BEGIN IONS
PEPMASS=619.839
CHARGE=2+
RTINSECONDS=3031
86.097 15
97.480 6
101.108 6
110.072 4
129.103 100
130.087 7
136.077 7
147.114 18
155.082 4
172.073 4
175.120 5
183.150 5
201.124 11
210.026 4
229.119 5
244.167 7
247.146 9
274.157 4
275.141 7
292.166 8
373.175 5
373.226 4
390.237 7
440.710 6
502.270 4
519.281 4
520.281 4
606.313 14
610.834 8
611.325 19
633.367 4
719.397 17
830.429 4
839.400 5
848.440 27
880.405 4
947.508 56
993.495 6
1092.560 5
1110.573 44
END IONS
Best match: KYVELSEGSVK (near certain)
Modified residues: none
Molecular formula: C55H91N13O19
Calculated mass: 1237.6554 Da
Share of listed intensity explained: 87%
Bond coverage: 9 of 10
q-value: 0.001
Specificity: one end was not made by the enzyme
Fragment ions:
- y1 +K, 147.114
- y4 +GSV, 390.237
- y5 +E, 519.281
- y6 +S, 606.313
- y7 +L, 719.397
- y8 +E, 848.440
- y9 +V, 947.508
- y10 +Y, 1110.573
- b2 +KY, 292.166
- b4 +VE, 520.281
- b5 +L, 633.367
- b9, 993.495
- b10 +V, 1092.560
- y1-18, 129.103
- y1-17, 130.087
- y8-18, 830.429
- b2-18, 274.157
- b2-17, 275.141
- b3-18, 373.226
- b4-18, 502.270
- a1, 101.108
- precursor-18^2, 610.834
- precursor-17^2, 611.325
- int. LS, 201.124
- int. VE, 229.119
- int. EGSV, 373.175
- imm L/I, 86.097
- imm Y, 136.077

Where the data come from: Sample conditions: organism: Montipora capitata; material: skeletal matrix; treatment: non-bleached. Protein cleavage by trypsin. Tandem mass spectra were obtained on Q Exactive by means of HCD fragmentation.